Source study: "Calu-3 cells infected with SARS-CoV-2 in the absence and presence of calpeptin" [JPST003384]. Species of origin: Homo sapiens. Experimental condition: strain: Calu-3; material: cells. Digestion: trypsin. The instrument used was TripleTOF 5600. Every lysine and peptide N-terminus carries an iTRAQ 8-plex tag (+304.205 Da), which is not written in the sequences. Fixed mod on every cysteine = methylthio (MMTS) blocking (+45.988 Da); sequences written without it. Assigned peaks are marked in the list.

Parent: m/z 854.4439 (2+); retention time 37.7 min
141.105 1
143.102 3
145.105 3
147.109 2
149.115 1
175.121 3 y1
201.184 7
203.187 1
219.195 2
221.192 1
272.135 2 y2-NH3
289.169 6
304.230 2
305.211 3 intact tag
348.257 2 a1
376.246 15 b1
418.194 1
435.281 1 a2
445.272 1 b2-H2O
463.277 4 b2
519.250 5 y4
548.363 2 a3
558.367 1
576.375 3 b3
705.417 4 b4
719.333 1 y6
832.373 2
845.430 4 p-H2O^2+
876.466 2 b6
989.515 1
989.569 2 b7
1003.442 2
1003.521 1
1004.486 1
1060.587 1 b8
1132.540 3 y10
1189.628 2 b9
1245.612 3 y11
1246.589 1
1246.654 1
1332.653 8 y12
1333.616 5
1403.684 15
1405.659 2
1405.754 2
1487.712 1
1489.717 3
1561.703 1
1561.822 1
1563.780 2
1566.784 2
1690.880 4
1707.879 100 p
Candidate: ASLEGNLAETENR - very high
PTMs: only the fixed ones; Formula: C63[13C]7H118N21[15N]O27; Precursor error: -0.6 ppm; Matched intensity: 68%; Protein: Keratin, type I cytoskeletal 17 (KRT17, Q04695); Protein's organism: Homo sapiens; Precursor neutral mass: 1706.873 Da